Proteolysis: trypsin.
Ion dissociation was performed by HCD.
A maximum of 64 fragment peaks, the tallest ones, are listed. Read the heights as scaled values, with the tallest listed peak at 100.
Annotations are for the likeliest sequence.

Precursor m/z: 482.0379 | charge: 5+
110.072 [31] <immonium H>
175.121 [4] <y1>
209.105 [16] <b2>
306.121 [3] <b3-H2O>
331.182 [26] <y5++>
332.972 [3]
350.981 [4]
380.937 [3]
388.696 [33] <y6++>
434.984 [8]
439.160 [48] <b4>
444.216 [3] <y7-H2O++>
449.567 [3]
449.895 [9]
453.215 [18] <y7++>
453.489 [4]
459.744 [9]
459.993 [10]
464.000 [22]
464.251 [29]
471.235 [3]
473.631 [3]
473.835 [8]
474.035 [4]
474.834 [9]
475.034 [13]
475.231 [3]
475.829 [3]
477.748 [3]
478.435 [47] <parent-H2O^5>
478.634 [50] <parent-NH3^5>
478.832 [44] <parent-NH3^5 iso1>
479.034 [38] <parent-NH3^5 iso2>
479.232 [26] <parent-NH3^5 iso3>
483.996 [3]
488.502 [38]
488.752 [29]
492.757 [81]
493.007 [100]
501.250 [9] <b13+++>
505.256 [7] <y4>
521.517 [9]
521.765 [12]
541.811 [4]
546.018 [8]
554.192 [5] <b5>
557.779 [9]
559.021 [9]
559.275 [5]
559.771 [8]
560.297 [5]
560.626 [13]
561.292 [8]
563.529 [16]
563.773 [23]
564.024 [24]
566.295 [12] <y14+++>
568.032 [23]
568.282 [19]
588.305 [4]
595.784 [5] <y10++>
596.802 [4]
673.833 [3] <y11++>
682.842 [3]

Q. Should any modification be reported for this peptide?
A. Modifications to report: none.

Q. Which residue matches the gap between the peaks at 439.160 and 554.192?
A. Observed 115.032, residue mass 115.027, matched to aspartate (D).

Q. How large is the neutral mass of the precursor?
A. 2405.153 Da, i.e. (m/z − 1.00728) × 5.

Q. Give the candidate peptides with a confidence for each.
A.
* HADDDRPPRRGLDEDRGSWR	near certain

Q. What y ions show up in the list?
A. y1, y4, y5, y6, y7, y10, y11 and y14.

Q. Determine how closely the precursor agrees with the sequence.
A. The theoretical m/z is 482.0339, which gives an error of +8.2 ppm.

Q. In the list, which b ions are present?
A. b2, b4, b5 and b13.